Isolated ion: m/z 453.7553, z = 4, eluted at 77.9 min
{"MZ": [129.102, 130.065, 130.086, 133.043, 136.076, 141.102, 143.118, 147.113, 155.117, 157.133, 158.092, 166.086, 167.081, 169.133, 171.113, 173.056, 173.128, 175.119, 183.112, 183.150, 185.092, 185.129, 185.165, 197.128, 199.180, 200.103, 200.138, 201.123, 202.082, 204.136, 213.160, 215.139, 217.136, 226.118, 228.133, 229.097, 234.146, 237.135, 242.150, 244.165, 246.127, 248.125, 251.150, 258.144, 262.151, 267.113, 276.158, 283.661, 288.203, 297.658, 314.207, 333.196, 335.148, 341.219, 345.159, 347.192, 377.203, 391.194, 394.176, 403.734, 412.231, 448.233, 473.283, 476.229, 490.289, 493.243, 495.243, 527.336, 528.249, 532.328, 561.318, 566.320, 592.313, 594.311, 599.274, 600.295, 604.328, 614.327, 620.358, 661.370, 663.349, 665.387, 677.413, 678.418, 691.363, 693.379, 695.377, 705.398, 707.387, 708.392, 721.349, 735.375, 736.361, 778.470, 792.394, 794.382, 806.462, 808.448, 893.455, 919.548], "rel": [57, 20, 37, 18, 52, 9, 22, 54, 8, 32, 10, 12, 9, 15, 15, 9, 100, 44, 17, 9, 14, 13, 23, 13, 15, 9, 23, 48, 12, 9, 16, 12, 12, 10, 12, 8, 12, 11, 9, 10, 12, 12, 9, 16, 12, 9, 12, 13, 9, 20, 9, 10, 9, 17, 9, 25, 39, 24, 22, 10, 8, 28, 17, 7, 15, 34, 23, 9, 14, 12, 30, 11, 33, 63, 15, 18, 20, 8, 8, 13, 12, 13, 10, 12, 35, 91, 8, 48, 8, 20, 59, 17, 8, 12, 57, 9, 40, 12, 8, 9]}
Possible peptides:
1) RHSNVVILTTSNITEK, 99%
Mods: none | Theoretical neutral mass: 1810.9901 Da | Backbone bonds with an ion: 11 of 15 | Source protein: Pachytene checkpoint protein 2 homolog (TRIP13, Q15645) | Organism: Homo sapiens | Neutral mass: 1810.992 Da
Fragment assignments: 147.11 y1 +K | 276.16 y2 +E | 377.20 y3 +T | 490.29 y4 +I | 604.33 y5 +N | 691.36 y6 +S | 893.46 y8 +TT | 495.24 b4 | 248.13 b4^2+ | 594.31 b5 +V | 297.66 b5^2+ | 693.38 b6 +V | 347.19 b6^2+ | 806.46 b7 +I | 403.73 b7^2+ | 919.55 b8 +L | 561.32 b10^2+ +TT | 129.10 y1-H2O | 130.09 y1-NH3 | 258.14 y2-H2O | 237.14 y4-NH3^2+ | 665.39 a6 | 778.47 a7

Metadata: Species: Homo sapiens. Sample conditions: material: cell line; strain: OVSAHO. For digestion, trypsin was used. For these spectra the fragmentation method was HCD.